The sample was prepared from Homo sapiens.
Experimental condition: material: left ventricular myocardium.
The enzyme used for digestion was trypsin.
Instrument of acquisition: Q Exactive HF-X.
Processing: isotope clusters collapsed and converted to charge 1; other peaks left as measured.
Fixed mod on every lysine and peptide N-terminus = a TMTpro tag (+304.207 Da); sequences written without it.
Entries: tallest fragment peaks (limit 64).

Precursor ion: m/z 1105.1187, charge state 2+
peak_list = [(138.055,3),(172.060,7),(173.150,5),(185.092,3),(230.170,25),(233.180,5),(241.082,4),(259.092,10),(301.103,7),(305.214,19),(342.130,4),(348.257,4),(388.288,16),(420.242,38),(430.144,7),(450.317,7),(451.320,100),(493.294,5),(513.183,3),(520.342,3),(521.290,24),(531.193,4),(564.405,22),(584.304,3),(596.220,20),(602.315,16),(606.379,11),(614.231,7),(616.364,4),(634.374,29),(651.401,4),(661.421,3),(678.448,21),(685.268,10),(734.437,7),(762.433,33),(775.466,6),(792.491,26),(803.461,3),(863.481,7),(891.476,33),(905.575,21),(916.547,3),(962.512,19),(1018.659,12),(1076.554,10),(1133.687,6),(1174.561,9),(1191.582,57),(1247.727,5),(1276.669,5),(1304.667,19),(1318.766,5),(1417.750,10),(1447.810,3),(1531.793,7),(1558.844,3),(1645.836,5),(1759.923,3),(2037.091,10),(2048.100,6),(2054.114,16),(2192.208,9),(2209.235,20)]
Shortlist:
1) DTLQEANDILNNLK (very strong, 99%)
Calculated mass: 2208.2247 Da
Bond coverage: 13 of 13
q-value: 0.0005
Species: Homo sapiens
Order not shown by the fragments: none
Annotated peaks:
- 451.320: y1
- 1191.582: b8
- 420.242: b1
- 891.476: b5
- 762.433: b4
- 634.374: b3
- 792.491: y4
- 521.290: b2
- 564.405: y2
- 905.575: y5
- 678.448: y3
- 2209.235: p
- 962.512: b6
- 305.214: tag ion
- 1304.667: b9
- 1018.659: y6
- 606.379: a3
- 1076.554: b7
- 1417.750: b10
- 1174.561: b8-NH3
- 863.481: a5
- 734.437: a4
- 1531.793: b11
- 1133.687: y7
- 775.466: y4-NH3
- 1318.766: y9
- 1645.836: b12
- 1247.727: y8
- 1276.669: a9
- 493.294: a2
- 616.364: b3-H2O
- 1447.810: y10
- 661.421: y3-NH3
- 1558.844: y11-NH3